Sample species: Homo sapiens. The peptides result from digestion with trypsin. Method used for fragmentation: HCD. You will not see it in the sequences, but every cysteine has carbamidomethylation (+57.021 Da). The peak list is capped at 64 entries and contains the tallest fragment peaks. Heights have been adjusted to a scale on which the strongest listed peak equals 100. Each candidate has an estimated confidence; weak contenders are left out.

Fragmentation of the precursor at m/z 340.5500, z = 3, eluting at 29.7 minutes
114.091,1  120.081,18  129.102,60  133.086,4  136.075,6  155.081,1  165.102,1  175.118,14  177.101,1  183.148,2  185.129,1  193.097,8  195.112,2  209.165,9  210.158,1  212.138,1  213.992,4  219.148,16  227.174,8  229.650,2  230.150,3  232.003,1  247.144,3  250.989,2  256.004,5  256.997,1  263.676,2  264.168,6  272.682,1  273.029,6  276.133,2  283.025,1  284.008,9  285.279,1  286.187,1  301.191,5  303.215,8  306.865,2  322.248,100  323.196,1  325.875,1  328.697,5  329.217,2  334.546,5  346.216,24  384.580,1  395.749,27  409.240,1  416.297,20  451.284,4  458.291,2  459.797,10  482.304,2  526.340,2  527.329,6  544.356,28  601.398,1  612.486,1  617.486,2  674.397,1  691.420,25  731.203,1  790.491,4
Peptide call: TKVFQLKR 0.99
Mods: none | Elemental formula: C47H82N14O11 | Mass error: -0.6 ppm | Bond coverage: 7 of 7 | Protein: Alpha-2-macroglobulin (A2M, P01023) | Protein positions: 306-313 | Organism: Homo sapiens | Observed mass: 1018.628 Da | Stretches of unproven order: none
Identified fragments:
114.091,1[none]  120.081,18[imm(F)]  129.102,60[none]  133.086,4[none]  136.075,6[none]  155.081,1[none]  165.102,1[none]  175.118,14[y1]  177.101,1[none]  183.148,2[none]  185.129,1[none]  193.097,8[none]  195.112,2[none]  209.165,9[none]  210.158,1[none]  212.138,1[b2-18]  213.992,4[none]  219.148,16[int. VF-28]  227.174,8[none]  229.650,2[none]  230.150,3[b2]  232.003,1[none]  247.144,3[int. VF]  250.989,2[none]  256.004,5[none]  256.997,1[none]  263.676,2[none]  264.168,6[y4-17^2]  272.682,1[y4^2]  273.029,6[none]  276.133,2[int. FQ]  283.025,1[none]  284.008,9[none]  285.279,1[none]  286.187,1[y2-17]  301.191,5[none]  303.215,8[y2]  306.865,2[y7^3]  322.248,100[none]  323.196,1[none]  325.875,1[none]  328.697,5[none]  329.217,2[b3]  334.546,5[precursor-18^3]  346.216,24[y5^2]  384.580,1[none]  395.749,27[y6^2]  409.240,1[none]  416.297,20[y3]  451.284,4[y7-17^2]  458.291,2[none]  459.797,10[y7^2]  482.304,2[none]  526.340,2[none]  527.329,6[y4-17]  544.356,28[y4]  601.398,1[none]  612.486,1[none]  617.486,2[none]  674.397,1[y5-17]  691.420,25[y5]  731.203,1[none]  790.491,4[y6]